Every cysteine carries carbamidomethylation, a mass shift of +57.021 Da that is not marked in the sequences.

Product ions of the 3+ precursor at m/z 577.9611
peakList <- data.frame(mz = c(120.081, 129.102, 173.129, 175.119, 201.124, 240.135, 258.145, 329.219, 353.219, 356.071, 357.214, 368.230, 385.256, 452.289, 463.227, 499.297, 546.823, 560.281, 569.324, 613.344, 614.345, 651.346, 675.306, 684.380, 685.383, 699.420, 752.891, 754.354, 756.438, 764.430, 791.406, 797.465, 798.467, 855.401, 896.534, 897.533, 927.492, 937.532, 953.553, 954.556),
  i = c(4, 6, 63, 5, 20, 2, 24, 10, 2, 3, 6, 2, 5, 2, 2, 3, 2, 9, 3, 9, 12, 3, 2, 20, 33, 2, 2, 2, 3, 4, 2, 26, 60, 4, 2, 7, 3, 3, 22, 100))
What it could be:
- APGATVALTFQDPSGGSR (prob. 0.60)
- anything else (prob. 0.40)
Matched peaks: 175.119 y1, 463.227 y5, 560.281 y6, 675.306 y7, 764.430 b9-18, 120.081 immonium F
Probably co-isolated: TVGVLANNPLR, 2+, precursor 577.34. Ions: 201.124 b2, 258.145 b3, 357.214 b4, 385.256 y3, 499.297 y4, 613.344 y5, 684.380 y6, 797.465 y7, 896.534 y8, 953.553 y9

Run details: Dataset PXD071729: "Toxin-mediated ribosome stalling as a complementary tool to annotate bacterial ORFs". The sample comes from Mycobacterium tuberculosis H37Rv. Protease for the digest: trypsin. Instrument used: Orbitrap Eclipse.